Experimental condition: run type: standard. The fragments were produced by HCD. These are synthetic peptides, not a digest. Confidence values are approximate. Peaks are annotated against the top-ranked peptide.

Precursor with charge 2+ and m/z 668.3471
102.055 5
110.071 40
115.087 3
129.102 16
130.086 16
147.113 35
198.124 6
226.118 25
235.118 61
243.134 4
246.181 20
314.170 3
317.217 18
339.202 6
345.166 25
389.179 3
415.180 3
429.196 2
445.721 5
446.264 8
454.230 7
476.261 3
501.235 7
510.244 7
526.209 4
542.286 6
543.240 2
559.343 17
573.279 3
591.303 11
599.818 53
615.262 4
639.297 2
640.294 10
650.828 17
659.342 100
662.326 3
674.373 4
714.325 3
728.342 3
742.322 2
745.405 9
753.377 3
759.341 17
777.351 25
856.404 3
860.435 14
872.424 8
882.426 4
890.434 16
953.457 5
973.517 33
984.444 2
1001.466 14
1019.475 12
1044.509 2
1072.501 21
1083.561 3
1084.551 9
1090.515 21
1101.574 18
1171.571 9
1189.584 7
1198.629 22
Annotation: 147.113 -> y1 +K, 246.181 -> y2 +V, 317.217 -> y3 +A, 446.264 -> y4 +E, 559.343 -> y5 +I, 674.373 -> y6 +D, 745.405 -> y7 +A, 860.435 -> y8 +D, 973.517 -> y9 +L, 1101.574 -> y10 +Q, 1198.629 -> y11 +P, 599.818 -> y11²⁺, 235.118 -> b2 +HP, 476.261 -> b4 +QL, 662.326 -> b6 +DA, 777.351 -> b7 +D, 389.179 -> b7²⁺, 890.434 -> b8 +I, 445.721 -> b8²⁺, 1019.475 -> b9 +E, 510.244 -> b9²⁺, 1090.515 -> b10 +A, 1189.584 -> b11 +V, 129.102 -> y1-H2O, 130.086 -> y1-NH3, 1083.561 -> y10-H2O, 1084.551 -> y10-NH3, 542.286 -> y10-H2O²⁺, 591.303 -> y11-NH3²⁺, 345.166 -> b3-H2O, 573.279 -> b5-H2O, 759.341 -> b7-H2O, 872.424 -> b8-H2O, 1001.466 -> b9-H2O, 501.235 -> b9-H2O²⁺, 1072.501 -> b10-H2O, 1171.571 -> b11-H2O, 659.342 -> prec-H2O²⁺, 198.124 -> internal PQ-CO, 226.118 -> internal PQ, 243.134 -> internal IE, 314.170 -> internal IEA, 339.202 -> internal PQL, 415.180 -> internal LDAD, 429.196 -> internal ADIE, 454.230 -> internal PQLD, 640.294 -> internal PQLDAD, 102.055 -> Imm-E, 110.071 -> Imm-H
Candidate: HPQLDADIEAVK
Estimated confidence: 99%
Formula: C58H94N16O20 | Monoisotopic mass: 1334.6830 Da | Explained intensity: 93% | Order taken from the database: none